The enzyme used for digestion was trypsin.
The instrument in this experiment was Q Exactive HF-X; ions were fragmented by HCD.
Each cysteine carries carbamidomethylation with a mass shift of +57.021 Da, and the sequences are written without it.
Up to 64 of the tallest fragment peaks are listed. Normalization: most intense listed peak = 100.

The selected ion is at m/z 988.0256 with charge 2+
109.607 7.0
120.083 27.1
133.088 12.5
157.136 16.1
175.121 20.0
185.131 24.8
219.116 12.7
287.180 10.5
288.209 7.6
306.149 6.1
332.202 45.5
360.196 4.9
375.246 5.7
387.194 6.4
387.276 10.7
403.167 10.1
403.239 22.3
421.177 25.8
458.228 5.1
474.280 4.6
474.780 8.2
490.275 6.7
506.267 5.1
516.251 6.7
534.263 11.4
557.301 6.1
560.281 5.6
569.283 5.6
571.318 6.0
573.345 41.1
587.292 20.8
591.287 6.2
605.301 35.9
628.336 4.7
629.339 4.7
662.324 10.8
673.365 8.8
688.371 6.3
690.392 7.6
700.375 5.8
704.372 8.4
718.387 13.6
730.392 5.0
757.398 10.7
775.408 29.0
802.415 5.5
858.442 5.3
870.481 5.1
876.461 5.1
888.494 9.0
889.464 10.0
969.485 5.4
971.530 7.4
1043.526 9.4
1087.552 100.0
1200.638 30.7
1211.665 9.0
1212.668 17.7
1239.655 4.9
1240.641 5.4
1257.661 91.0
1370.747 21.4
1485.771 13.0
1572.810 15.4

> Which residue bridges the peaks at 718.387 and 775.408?
The two peaks differ by 57.021; this matches glycine (G), residue mass 57.021.

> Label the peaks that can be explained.
175.121 [y1] | 288.209 [y2] | 387.276 [y3] | 573.345 [y5] | 688.371 [y6] | 802.415 [y7] | 1087.552 [y10] | 1200.638 [y11] | 1257.661 [y12] | 629.339 [y12++] | 1370.747 [y13] | 1485.771 [y14] | 1572.810 [y15] | 185.131 [b2] | 332.202 [b3] | 403.239 [b4] | 490.275 [b5] | 605.301 [b6] | 718.387 [b7] | 775.408 [b8] | 888.494 [b9] | 969.485 [y9-NH3] | 1239.655 [y12-H2O] | 1240.641 [y12-NH3] | 587.292 [b6-H2O] | 700.375 [b7-H2O] | 757.398 [b8-H2O] | 870.481 [b9-H2O] | 971.530 [b10-H2O] | 157.136 [a2] | 375.246 [a4] | 690.392 [a7] | 219.116 [internal FA] | 306.149 [internal FAS] | 387.194 [internal ASDL] | 421.177 [internal FASD] | 120.083 [imm(F)]

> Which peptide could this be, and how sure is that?
AIFASDLGLTPSNDGEVIR
Chance of being right: 0.99

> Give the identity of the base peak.
Assignment for m/z 1087.552: y10, i.e. the last 10 residues (TPSNDGEVIR), charge 1+.